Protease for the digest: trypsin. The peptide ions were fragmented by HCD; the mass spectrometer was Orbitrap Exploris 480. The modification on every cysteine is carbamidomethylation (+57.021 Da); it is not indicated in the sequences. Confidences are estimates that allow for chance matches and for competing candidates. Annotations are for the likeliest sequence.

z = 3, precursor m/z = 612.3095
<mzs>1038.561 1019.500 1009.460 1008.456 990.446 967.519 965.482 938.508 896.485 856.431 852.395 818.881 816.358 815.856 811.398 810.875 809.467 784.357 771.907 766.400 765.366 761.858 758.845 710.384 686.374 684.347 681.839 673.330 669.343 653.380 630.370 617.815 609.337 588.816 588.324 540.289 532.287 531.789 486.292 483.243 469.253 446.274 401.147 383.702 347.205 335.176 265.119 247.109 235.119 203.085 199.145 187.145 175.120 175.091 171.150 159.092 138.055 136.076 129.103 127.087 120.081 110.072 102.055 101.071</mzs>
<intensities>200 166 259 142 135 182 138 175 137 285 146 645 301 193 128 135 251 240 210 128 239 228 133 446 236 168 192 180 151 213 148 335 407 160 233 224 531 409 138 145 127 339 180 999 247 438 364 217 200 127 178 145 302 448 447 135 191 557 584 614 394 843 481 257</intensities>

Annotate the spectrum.
175.12 [y1], 347.21 [y3], 446.27 [y4], 609.34 [y5], 710.38 [y6], 896.49 [y8], 967.52 [y9], 1038.56 [y10], 686.37 [y13^2], 771.91 [y15^2], 1008.46 [b10-18], 102.06 [a1], 265.12 [a2], 110.07 [imm(H)], 136.08 [imm(Y)]

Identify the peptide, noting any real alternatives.
EYGNPVHAASVTYVATR
How sure: 99%

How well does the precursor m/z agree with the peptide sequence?
The calculated m/z equals 612.3076; accordingly, the error equals +3.1 ppm.